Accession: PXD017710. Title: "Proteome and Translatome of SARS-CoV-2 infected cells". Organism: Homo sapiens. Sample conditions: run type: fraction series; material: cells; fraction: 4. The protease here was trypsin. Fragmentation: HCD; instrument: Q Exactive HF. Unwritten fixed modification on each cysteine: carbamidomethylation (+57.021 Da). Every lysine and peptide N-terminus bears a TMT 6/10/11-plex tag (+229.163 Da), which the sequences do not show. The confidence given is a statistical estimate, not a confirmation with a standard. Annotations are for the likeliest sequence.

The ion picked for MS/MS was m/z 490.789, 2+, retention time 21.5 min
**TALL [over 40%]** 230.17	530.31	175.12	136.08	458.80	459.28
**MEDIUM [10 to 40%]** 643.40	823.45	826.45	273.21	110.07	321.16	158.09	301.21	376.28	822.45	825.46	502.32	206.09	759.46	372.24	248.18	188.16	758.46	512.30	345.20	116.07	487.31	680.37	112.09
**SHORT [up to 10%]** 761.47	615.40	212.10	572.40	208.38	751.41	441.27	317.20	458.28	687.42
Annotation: y(1) +R 175.12, y(6) 680.37, b(1) +A 301.21, b(2) +A 372.24, b(3) +S 459.28, b(4) +A 530.31, b(5) +I 643.40, y(1)-17 158.09, y(2)-17 321.16, b(3)-18 441.27, b(4)-18 512.30, a(1) 273.21, a(4) 502.32, a(5) 615.40, imm R-17 112.09, imm Y 136.08, tag ion 230.17
Assignment: AASAIYR, probability 0.99
Calculated monoisotopic mass: 979.5654 Da; Matched intensity: 60%; Bond coverage: 6 of 6; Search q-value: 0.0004; From protein: Isoform 1 of RNA-binding protein Raly (RALY, Q9UKM9-2); Position in protein: 104-110; Taxon: Homo sapiens